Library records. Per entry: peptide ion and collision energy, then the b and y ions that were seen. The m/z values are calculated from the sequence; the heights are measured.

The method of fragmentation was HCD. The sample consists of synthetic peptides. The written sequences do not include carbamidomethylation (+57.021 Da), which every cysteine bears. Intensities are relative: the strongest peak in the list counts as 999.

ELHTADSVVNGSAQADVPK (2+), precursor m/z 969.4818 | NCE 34
147.113 323 y1+
244.166 999 y2+
343.234 145 y3+
380.193 597 b3+
481.241 151 b4+
529.298 152 y5+
657.357 146 y6+
754.337 142 b7+
952.473 315 b9+
1386.686 112 y14+

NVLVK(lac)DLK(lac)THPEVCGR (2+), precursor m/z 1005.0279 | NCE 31
175.119 713 y1+
214.119 999 b2+
232.140 175 y2+
327.203 610 b3+
426.271 399 b4+
626.387 180 b5+
741.414 305 b6+
841.930 26 y13++
854.394 30 y7+
1155.662 50 b9+

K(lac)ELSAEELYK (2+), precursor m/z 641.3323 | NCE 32
147.113 465 y1+
310.176 380 y2+
330.166 999 b2+
423.260 259 y3+
443.250 329 b3+
552.303 110 y4+
681.345 96 y5+
730.362 26 b6+
752.383 291 y6+
839.415 789 y7+
859.404 56 b7+
952.499 989 y8+
972.488 51 b8+
1081.541 392 y9+

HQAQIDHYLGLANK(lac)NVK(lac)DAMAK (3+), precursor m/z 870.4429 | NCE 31
147.113 318 y1+
175.099 54 y3++
218.150 234 y2+
266.125 397 b2+
268.131 4 y5++
337.162 167 b3+
349.190 231 y3+
368.189 52 y6++
415.699 999 b7++
417.723 37 y7++
420.228 367 y4+
465.220 84 b4+
497.230 708 b8++
535.254 262 y5+
553.773 266 b9++
574.803 67 y9++
578.305 125 b5+
582.283 564 b10++
631.824 22 y10++
638.825 294 b11++
667.343 44 y11++
674.344 258 b12++
693.331 416 b6+
723.885 49 y12++
731.365 157 b13++
735.371 339 y6+
752.395 177 y13++
808.937 83 y14++
830.390 310 b7+
834.439 277 y7+
888.445 92 b15++
890.469 55 y15++
937.979 148 b16++
948.482 336 y8+
958.999 42 y16++
993.454 50 b8+
1038.037 7 b17++
1073.054 40 y18++
1095.551 41 b18++
1131.069 99 b19++
1148.598 89 y9+
1163.559 16 b10+
1172.602 142 y20++
1196.589 10 b20++
1232.108 6 b21++
1236.631 56 y21++
1262.641 240 y10+
1276.643 52 b11+
1333.678 287 y11+
1347.680 59 b12+
1446.762 58 y12+
1503.784 236 y13+
1616.868 35 y14+
1661.839 6 b14+
1775.882 4 b15+
1779.931 4 y15+

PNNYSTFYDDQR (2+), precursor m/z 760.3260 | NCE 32
175.119 284 y1+
212.103 733 b2+
303.178 999 y2+
326.146 470 b3+
418.204 140 y3+
422.185 6 y6++
489.209 127 b4+
533.231 101 y4+
576.241 15 b5+
597.757 8 y9++
677.289 5 b6+
696.295 190 y5+
824.357 10 b7+
843.363 218 y6+
944.411 293 y7+
987.421 3 b8+
1031.443 724 y8+
1102.448 10 b9+
1194.506 186 y9+
1308.549 280 y10+
1422.592 141 y11+

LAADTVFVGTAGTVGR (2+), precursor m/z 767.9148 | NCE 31
175.119 372 y1+
185.128 448 b2+
256.166 255 b3+
331.209 47 y3+
371.193 108 b4+
489.278 156 y5+
560.315 160 y6+
571.309 88 b6+
661.363 54 y7+
718.377 828 b7+
718.384 828 y8+
817.445 400 b8+
817.453 400 y9+
964.521 999 y10+
975.515 7 b10+
1063.589 156 y11+
1164.637 114 y12+
1279.664 94 y13+

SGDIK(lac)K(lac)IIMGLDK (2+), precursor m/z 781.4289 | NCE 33
145.061 85 b2+
147.113 999 y1+
260.088 562 b3+
262.140 178 y2+
373.172 167 b4+
375.224 59 y3+
432.245 315 y4+
495.289 87 y8++
563.286 418 y5+
573.288 60 b5+
676.370 291 y6+
773.404 659 b6+
789.454 339 y7+
989.570 404 y8+
1189.686 227 y9+

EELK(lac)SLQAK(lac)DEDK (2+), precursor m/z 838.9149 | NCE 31
147.113 542 y1+
259.092 590 b2+
262.140 104 y2+
372.177 153 b3+
506.209 420 y4+
572.293 101 b4+
653.330 124 y10++
706.325 126 y5+
709.872 43 y11++
772.409 125 b6+
774.394 351 y12++
777.362 510 y6+
905.421 188 y7+
1018.505 244 y8+
1105.537 999 y9+
1305.653 475 y10+
1418.737 102 y11+

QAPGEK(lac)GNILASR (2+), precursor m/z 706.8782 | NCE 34
175.119 179 y1+
200.103 90 b2+
262.151 66 y2+
297.156 24 b3+
333.188 142 y3+
446.272 159 y4+
465.772 21 y8++
484.246 121 b9++
559.356 52 y5+
607.330 999 y11++
642.849 28 y12++
673.399 60 y6+
730.421 312 y7+
930.537 219 y8+
1059.579 86 y9+
1116.601 199 y10+
1213.654 624 y11+

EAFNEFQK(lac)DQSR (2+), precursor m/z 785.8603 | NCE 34
175.119 673 y1+
201.087 281 b2+
262.151 216 y2+
348.155 67 b3+
390.210 437 y3+
505.237 431 y4+
705.353 697 y5+
833.411 770 y6+
980.480 999 y7+
1109.522 449 y8+
1223.565 419 y9+
1370.634 76 y10+